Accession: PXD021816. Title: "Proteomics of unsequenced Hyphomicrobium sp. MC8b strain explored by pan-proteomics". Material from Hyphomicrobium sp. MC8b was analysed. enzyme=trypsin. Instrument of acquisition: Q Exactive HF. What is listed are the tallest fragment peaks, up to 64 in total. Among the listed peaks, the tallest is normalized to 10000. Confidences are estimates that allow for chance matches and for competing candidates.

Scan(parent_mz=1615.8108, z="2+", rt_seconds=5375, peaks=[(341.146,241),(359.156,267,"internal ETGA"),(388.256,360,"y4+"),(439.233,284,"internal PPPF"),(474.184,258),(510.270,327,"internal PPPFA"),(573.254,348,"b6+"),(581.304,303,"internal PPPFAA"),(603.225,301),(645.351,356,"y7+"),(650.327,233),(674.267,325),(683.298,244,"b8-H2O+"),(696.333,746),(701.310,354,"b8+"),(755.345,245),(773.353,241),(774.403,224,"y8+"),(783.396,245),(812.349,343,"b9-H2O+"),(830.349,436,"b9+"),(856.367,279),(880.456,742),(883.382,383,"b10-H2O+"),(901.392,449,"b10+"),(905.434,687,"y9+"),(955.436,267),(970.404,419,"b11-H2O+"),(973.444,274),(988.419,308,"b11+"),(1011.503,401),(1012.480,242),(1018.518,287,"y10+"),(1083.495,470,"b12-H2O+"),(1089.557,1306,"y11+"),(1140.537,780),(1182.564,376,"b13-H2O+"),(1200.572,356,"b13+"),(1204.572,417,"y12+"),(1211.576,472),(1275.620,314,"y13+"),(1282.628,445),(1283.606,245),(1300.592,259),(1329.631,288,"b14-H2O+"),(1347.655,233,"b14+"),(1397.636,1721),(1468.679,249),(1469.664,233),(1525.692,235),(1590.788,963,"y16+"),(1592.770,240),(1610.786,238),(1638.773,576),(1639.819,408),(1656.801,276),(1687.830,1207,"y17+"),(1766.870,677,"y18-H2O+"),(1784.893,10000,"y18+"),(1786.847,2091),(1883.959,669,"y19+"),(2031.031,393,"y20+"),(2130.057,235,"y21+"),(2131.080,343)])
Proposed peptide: GAVDETGAEASIVFVPPPFAADAIMEAADAGIK, probability 90%
Modifications: none
Chemical formula: C144H224N34O48S
Calculated mass: 3229.5853 Da
Mass error: +6.7 ppm
Explained intensity: 64%
Backbone bonds with an ion: 19 of 32
Observed mass: 3229.607 Da
Order not shown by the fragments: G1-T6, G7-A8, P18-A20, A27-D29, A30-K33